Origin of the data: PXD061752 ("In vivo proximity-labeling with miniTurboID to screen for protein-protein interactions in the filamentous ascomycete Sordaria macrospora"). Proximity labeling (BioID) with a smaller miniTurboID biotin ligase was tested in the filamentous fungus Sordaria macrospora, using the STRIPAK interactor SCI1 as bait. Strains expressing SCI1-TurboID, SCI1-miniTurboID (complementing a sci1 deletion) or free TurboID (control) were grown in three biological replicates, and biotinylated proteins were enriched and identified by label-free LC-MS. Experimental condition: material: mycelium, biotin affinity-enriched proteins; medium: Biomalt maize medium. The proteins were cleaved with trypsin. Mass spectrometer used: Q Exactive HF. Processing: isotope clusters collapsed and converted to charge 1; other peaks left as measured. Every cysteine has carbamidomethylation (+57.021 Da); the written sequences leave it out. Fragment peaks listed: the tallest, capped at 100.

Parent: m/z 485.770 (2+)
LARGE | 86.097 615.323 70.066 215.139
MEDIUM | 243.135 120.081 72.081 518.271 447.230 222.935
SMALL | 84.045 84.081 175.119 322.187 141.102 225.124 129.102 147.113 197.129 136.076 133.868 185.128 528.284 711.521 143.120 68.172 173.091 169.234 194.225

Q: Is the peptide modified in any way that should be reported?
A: Negative.

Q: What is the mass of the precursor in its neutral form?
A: 969.525 Da [(m/z − 1.00728) × 2].

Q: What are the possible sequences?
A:
1. ELLPAGTNR - 99%

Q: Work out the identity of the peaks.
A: imm. P at 70.066, imm. E-H2O at 84.045, imm. L/I at 86.097, y1 at 175.119, a2 at 215.139, b2-H2O at 225.124, b2 at 243.135, y4 at 447.230, y5 at 518.271, y6 at 615.323

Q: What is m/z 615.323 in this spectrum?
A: Ion y6 is the peak at m/z 615.323: the last 6 residues (PAGTNR), charge 1+.

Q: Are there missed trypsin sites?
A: No missed cleavages.